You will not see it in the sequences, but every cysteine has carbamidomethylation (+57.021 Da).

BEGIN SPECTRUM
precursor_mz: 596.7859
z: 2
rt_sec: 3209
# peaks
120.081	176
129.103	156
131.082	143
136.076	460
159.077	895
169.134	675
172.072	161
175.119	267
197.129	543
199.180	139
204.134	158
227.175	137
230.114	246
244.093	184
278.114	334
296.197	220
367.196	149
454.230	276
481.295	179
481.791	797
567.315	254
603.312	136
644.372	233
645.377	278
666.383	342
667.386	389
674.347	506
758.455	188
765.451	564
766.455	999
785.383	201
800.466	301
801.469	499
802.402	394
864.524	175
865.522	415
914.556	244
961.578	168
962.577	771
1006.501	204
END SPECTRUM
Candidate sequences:
- DAGFQAEDIAR [almost certain, 99%]
Mods: none
Calculated mass: 1191.5520 Da
Error: +4.4 ppm
Bonds covered: 6 of 10
Neutral mass: 1191.557 Da
Marked peaks:
159.08	a2
674.35	y6
802.40	y7
175.12	y1
1006.50	y9
785.38	y7-NH3
244.09	b3
120.08	F immonium
603.31	y5
Likely interfering peptide: TGAPVVVLSYGK (2+), giving y2 204.13, b3 230.11, y3 367.20, y4 454.23, y5 567.32, y6 666.38, y7 765.45, y8 864.52, y9 961.58

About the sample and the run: In terms of species, the sample is from Moorella thermoacetica ATCC 39073. Sample conditions: strain: ATCC 39073. Digestion: trypsin. Measured on Orbitrap Fusion Lumos (HCD).